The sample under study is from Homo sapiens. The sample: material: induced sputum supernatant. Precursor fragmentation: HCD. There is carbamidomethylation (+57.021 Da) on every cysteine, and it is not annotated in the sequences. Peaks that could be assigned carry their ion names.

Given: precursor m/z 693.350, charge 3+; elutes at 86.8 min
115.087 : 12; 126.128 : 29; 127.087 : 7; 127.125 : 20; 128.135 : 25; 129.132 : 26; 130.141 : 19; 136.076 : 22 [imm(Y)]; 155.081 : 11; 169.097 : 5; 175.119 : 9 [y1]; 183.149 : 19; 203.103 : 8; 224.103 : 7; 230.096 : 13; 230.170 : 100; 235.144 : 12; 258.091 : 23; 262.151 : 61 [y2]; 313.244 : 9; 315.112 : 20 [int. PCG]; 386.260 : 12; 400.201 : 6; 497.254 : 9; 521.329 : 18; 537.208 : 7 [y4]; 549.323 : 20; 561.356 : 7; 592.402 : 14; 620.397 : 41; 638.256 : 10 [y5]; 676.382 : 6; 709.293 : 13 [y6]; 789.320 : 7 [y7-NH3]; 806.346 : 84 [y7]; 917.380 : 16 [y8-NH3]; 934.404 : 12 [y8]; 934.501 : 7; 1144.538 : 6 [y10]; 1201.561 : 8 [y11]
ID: TKVYKPCGPIQPATCN(deam)SR
Reliability: 0.90
Modified residues: deamidation on N16
Chemical formula: C88H144N26O28S2
Share of listed intensity explained: 36%
Protein: Mucin-5B (MUC5B, Q9HC84)
Organism: Homo sapiens
Observed mass: 2077.028 Da